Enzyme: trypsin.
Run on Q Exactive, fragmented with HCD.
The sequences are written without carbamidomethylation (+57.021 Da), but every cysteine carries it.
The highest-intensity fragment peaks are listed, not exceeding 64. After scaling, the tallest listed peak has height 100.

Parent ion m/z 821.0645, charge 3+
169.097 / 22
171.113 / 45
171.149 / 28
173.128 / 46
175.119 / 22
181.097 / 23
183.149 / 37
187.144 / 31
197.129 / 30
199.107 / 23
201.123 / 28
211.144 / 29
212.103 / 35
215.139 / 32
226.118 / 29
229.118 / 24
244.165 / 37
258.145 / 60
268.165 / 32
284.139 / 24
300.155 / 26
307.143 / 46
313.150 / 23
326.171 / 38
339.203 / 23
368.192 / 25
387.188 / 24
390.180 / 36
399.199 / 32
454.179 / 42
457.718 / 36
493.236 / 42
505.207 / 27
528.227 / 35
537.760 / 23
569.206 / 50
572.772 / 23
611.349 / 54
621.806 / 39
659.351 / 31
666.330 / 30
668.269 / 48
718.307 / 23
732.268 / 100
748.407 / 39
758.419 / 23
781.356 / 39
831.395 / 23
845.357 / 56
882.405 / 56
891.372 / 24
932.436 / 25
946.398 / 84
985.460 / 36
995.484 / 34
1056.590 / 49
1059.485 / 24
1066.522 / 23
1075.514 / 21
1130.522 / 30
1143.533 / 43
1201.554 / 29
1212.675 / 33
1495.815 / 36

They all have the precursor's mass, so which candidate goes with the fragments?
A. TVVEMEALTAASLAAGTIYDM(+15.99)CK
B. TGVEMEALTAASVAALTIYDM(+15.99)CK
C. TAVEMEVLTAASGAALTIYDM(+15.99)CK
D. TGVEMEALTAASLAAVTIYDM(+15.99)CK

Best fit: B
b and y ions with a match: 7 for A, 14 for B, 9 for C and 11 for D.

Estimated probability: 0.99
Matched peaks:
b3: 258.15
y2: 307.14
b4: 387.19
y3-CH4SO: 390.18
y3: 454.18
y4-CH4SO: 505.21
y4: 569.21
y5-CH4SO: 668.27
b7: 718.31
y5: 732.27
y6-CH4SO: 781.36
b8: 831.40
y6: 845.36
y7-CH4SO: 882.41
b9: 932.44
y7: 946.40
b10-H2O: 985.46
y8-CH4SO: 995.48
y8: 1059.49
y9-CH4SO: 1066.52
y9: 1130.52
b12-H2O: 1143.53
y10: 1201.55